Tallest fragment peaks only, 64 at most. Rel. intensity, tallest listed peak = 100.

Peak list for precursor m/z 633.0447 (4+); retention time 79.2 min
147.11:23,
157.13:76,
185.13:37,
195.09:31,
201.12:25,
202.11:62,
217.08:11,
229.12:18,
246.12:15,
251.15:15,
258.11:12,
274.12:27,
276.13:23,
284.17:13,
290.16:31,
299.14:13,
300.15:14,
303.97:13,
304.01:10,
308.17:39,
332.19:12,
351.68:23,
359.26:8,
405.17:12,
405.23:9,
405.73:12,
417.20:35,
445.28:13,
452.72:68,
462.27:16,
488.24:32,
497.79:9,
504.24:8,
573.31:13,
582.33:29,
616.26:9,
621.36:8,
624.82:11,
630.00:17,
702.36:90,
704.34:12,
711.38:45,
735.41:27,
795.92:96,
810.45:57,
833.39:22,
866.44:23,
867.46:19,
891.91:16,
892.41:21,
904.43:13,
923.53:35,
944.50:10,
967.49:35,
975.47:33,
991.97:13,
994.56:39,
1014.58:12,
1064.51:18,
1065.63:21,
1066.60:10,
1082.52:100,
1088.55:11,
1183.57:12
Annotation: 147.11 is y1 +K | 284.17 is y2 +H | 1183.57 is y10 | 704.34 is y12²⁺ +SH | 891.91 is y15²⁺ +DM[Oxidation]L | 991.97 is y17²⁺ +SL | 274.12 is b2 +IC[Carbamidomethyl] | 616.26 is b5-H2O | 246.12 is a2 | 892.41 is y15²⁺ M+1
Plausible peptides:
- IC[Carbamidomethyl]SWSLDM[Oxidation]LSHPQDSMELVHK: highly likely
- IC[Carbamidomethyl]SWSLDMLSHPQDSM[Oxidation]ELVHK: less likely
These differ only in where the modification sits.
Modifications: carbamidomethylation on C2 and oxidation on M8; Elemental formula: C108H169N29O35S3; Monoisotopic mass: 2528.1498 Da; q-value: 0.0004; Protein: Cytoplasmic dynein 1 intermediate chain 2 (DYNC1I2, Q0III3); Position in protein: 381-401; Taxon: Bos taurus; Order not fixed by the main ion series: I1-C2, S3-W4, S5-L6, D7-L9, S10-H11, P12-V19
Probably mixed in: HGLPPAEMAALVEHINAK, 3+, precursor 633.34. Ions: 195.09 is b2 | 308.17 is b3 | 332.19 is y3 | 445.28 is y4 | 573.31 is b6 | 582.33 is y5 | 702.36 is b7 | 711.38 is y6 | 810.45 is y7 | 833.39 is b8 | 904.43 is b9 | 923.53 is y8 | 975.47 is b10 | 994.56 is y9 | 1088.55 is b11

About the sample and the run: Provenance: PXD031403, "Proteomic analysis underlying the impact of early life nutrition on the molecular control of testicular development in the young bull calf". Species: Bos taurus. The sample: material: testes parenchyma. The peptides result from digestion with trypsin. Spectra from Q Exactive, fragmentation method HCD.